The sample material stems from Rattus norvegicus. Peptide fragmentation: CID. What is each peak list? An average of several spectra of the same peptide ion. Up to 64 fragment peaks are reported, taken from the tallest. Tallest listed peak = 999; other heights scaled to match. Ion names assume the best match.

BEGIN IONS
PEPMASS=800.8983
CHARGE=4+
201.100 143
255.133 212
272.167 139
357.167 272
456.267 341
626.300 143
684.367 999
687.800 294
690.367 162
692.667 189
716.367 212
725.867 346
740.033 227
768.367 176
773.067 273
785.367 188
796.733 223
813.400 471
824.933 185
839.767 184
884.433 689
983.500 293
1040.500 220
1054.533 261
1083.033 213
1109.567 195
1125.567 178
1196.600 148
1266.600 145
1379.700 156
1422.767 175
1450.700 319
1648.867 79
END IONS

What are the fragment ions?
y2 at 272.167 | y4 at 456.267 | int(PTPMQA) at 626.300 | y6 at 684.367 | b13^2 at 690.367 | b14^2 at 725.867 | b7-NH3 at 768.367 | b7 at 785.367 | y7 at 813.400 | b16^2 at 824.933 | y8 at 884.433 | y9 at 983.500 | b10 at 1040.500 | y10 at 1054.533 | b22^2 at 1109.567 | y11 at 1125.567 | y12 at 1196.600 | b12 at 1266.600 | b13 at 1379.700 | b14 at 1450.700 | b16 at 1648.867

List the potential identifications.
1. LGAEEERPGTPELAPTPMQAAAVAEPMPSPR (firm)

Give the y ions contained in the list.
y2, y4, y6, y7, y8, y9, y10, y11 and y12.

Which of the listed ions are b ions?
b7, b10, b12, b13, b14, b16 and b22.

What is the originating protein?
SH3 and multiple ankyrin repeat domains protein 3 (Shank3, Q9JLU4), residues 1226 to 1256.